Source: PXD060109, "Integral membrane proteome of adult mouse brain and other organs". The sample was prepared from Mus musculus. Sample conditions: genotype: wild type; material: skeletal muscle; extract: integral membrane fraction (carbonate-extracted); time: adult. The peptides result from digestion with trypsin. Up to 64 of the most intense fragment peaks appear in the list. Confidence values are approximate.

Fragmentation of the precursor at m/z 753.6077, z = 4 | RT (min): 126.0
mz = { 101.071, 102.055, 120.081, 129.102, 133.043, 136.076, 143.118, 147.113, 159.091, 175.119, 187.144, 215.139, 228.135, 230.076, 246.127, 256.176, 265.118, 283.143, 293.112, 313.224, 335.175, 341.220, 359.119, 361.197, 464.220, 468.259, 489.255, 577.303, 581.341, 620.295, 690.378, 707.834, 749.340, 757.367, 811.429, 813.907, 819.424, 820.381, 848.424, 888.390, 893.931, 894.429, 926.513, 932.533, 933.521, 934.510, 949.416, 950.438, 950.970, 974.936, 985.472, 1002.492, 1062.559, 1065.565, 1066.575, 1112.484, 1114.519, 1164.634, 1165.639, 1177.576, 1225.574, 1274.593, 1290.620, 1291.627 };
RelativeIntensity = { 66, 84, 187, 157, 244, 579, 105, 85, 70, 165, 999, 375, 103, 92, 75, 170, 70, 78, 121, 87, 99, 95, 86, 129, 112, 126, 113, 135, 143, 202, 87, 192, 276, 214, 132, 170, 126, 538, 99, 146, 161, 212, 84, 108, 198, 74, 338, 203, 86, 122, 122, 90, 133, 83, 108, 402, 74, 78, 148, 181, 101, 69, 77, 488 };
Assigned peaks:
- y1, 175.119
- y2, 361.197
- y3, 489.255
- y4, 620.295
- y5, 749.340
- y6, 820.381
- y7, 949.416
- y8, 1112.484
- y9, 1225.574
- b2, 256.176
- b4, 468.259
- b5, 581.341
- b7, 811.429
- b8, 985.472
- b12++, 707.834
- b13++, 757.367
- b14++, 813.907
- b15++, 893.931
- b2-NH3++, 120.081
- IT-CO internal, 187.144
- IT internal, 215.139
- YE-CO internal, 265.118
- YE internal, 293.112
- Q immonium, 101.071
- E immonium, 102.055
- C(cam) immonium, 133.043
- Y immonium, 136.076
- W immonium, 159.091
- b15++ M+1, 894.429
Matches:
1. RVPDITEC(pam)KEGDVLC(cam)IYEAEMQWR [90%]
Modified residues: propionamide on C8 and carbamidomethylation on C15 | Molecular formula: C129H203N35O42S3 | Error: +1.0 ppm | Share of listed intensity explained: 62% | Backbone bonds with an ion: 17 of 23 | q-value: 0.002 | From protein: NADH dehydrogenase [ubiquinone] 1 beta subcomplex subunit 10 (Ndufb10, Q9DCS9) | Taxon: Mus musculus | Order not fixed by the main ion series: R1-V2, P3-D4, T6-E7, K9-D12